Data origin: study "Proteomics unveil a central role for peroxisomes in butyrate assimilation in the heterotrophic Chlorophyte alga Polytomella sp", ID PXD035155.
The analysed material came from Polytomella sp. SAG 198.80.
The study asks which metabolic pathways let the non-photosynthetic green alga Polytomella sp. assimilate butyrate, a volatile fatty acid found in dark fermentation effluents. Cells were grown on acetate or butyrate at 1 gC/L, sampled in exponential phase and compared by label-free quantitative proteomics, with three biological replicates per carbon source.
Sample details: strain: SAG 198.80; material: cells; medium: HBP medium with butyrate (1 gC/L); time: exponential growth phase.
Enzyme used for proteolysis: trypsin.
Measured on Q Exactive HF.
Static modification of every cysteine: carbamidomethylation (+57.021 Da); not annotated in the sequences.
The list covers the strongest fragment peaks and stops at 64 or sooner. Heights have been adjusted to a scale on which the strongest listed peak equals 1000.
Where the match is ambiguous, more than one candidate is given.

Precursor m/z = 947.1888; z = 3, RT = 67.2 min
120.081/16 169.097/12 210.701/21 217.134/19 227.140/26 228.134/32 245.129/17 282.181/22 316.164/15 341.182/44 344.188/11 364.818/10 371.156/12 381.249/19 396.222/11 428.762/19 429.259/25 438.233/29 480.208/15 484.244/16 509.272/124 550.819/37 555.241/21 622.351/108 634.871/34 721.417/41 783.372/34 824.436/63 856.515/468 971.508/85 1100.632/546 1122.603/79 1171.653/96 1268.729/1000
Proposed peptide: [Acetyl]-AINPALVTTGTTELFPAPFPGESILLK
Probability correct: 90%
Close rivals: -
Elemental formula: C133H211N29O39
Precursor error: +0.9 ppm
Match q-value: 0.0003
Precursor neutral mass: 2838.545 Da
Residues whose order the peaks leave open: A1-I2, T8-F15, P18-F19, P20-K27
Identified fragments:
120.081/16[imm(F)] 169.097/12[internal PA] 210.701/21[unknown] 217.134/19[internal FP-CO] 227.140/26[b(2)] 228.134/32[internal IN] 245.129/17[internal FP] 282.181/22[internal PAL] 316.164/15[internal FPA] 341.182/44[b(3)] 344.188/11[unknown] 364.818/10[unknown] 371.156/12[internal PGES] 381.249/19[internal PALV] 396.222/11[internal INPA] 428.762/19[y(8)^2] 429.259/25[unknown] 438.233/29[b(4)] 480.208/15[unknown] 484.244/16[unknown] 509.272/124[b(5)] 550.819/37[y(10)^2] 555.241/21[unknown] 622.351/108[b(6)] 634.871/34[y(12)^2] 721.417/41[b(7)] 783.372/34[unknown] 824.436/63[unknown] 856.515/468[y(8)] 971.508/85[unknown] 1100.632/546[y(10)] 1122.603/79[unknown] 1171.653/96[y(11)] 1268.729/1000[y(12)]